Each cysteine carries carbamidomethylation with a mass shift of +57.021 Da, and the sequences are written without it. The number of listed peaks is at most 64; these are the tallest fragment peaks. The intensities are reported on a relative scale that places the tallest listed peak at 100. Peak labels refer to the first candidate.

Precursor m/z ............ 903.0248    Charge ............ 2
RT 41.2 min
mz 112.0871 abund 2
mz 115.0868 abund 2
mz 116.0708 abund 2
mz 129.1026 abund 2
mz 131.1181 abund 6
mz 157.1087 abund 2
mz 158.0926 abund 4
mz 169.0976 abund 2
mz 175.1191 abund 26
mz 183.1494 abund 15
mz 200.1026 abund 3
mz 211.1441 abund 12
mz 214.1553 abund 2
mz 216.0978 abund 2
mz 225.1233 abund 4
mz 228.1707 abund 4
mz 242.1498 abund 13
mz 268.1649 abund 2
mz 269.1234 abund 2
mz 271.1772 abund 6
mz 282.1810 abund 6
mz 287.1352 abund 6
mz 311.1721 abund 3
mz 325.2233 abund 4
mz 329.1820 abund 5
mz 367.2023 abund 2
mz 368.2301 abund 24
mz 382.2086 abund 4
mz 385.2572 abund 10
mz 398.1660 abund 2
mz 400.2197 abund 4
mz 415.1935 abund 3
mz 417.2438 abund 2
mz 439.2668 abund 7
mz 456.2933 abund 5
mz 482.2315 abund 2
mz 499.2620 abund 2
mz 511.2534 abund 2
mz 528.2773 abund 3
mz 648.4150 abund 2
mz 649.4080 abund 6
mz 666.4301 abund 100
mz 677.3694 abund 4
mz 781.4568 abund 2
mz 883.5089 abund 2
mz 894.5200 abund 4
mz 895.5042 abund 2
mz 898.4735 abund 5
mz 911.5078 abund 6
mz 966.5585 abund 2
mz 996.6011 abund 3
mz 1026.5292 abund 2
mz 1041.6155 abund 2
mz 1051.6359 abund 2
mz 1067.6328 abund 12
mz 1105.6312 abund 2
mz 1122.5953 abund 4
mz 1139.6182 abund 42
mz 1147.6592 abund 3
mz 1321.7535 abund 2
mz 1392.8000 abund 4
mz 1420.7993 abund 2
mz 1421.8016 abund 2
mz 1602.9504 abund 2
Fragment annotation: 112.0871 -> R-NH3 immonium, 157.1087 -> y1-H2O, 158.0926 -> y1-NH3, 169.0976 -> AP internal, 175.1191 -> y1, 183.1494 -> PL-CO internal, 200.1026 -> AQ internal, 211.1441 -> PL internal, 214.1553 -> a2, 216.0978 -> QS internal, 225.1233 -> b2-NH3, 242.1498 -> b2, 269.1234 -> QSA-H2O internal, 271.1772 -> y2-NH3, 282.1810 -> PLA internal, 287.1352 -> QSA internal, 311.1721 -> b3-H2O, 329.1820 -> b3, 368.2301 -> y3-NH3, 382.2086 -> b4-H2O, 385.2572 -> y3, 400.2197 -> b4, 415.1935 -> QSAQ internal, 439.2668 -> y4-NH3, 456.2933 -> y4, 499.2620 -> NRID internal, 511.2534 -> b5-NH3, 528.2773 -> b5, 649.4080 -> y6-NH3, 666.4301 -> y6, 781.4568 -> y7, 883.5089 -> a8, 911.5078 -> b8, 1122.5953 -> b10-NH3, 1139.6182 -> b10, 1147.6592 -> y10-NH3, 1392.8000 -> a13, 1420.7993 -> b13, 1421.8016 -> b13 iso1
Possible sequences: {"IQSAQINRIDPLAPLR": 0.99}
Modifications: none; Precursor mass error: +1.7 ppm; Neutral mass: 1804.035 Da; Residues the ladder does not order: I1-Q2, I6-R8, P11-L12, P14-L15

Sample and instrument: Experimental condition: run type: standard. Fragmentation mode: HCD. These are synthetic peptides, not a digest.